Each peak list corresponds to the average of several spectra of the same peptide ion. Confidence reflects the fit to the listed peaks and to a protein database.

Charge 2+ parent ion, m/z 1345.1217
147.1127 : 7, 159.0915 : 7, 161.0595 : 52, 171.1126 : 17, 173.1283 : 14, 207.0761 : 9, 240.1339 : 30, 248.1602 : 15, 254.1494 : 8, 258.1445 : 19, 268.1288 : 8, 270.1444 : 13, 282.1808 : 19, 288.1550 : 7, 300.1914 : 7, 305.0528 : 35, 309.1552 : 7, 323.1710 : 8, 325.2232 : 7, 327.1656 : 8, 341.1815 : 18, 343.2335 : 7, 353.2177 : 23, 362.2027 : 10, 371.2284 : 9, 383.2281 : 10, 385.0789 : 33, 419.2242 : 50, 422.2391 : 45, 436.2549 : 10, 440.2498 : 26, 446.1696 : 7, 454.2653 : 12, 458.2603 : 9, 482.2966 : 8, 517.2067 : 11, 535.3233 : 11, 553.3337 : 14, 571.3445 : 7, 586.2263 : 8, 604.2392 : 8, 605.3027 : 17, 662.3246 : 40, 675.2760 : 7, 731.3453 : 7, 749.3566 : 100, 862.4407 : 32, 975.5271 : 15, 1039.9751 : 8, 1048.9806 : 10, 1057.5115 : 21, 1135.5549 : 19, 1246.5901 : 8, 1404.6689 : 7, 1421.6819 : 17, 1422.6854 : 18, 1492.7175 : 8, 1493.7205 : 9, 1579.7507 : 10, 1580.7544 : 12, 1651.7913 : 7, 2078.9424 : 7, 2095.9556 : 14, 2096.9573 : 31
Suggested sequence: VASISLPT[Phospho]SCASAGTQC[Carbamidomethyl]LISGWGNTK
Match probability: 55%
Alternative assignments: VASISLPTS[Phospho]CASAGTQC[Carbamidomethyl]LISGWGNTK (confidence 40%)
The doubt is over which residue is modified.
What each peak is for the first candidate: 147.1127 (y1), 159.0915 (immonium W), 171.1126 (b2), 240.1339 (b3-H2O), 248.1602 (y2), 258.1445 (b3), 270.1444 (int(SIS-H2O)), 288.1550 (int(SIS)), 343.2335 (a4), 353.2177 (b4-H2O), 362.2027 (y3), 371.2284 (b4), 419.2242 (y4), 440.2498 (b5-H2O), 458.2603 (b5), 553.3337 (b6-H2O), 571.3445 (b6), 605.3027 (y5), 662.3246 (y6), 731.3453 (y7-H2O), 749.3566 (y7), 862.4407 (y8), 975.5271 (y9), 1135.5549 (y10), 1246.5901 (y11-NH3), 1421.6819 (y13), 1422.6854 (y13+i), 1492.7175 (y14), 1493.7205 (y14+i), 1579.7507 (y15), 1580.7544 (y15+i)

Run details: Sample source (organism): Escherichia coli. Ions fragmented via HCD.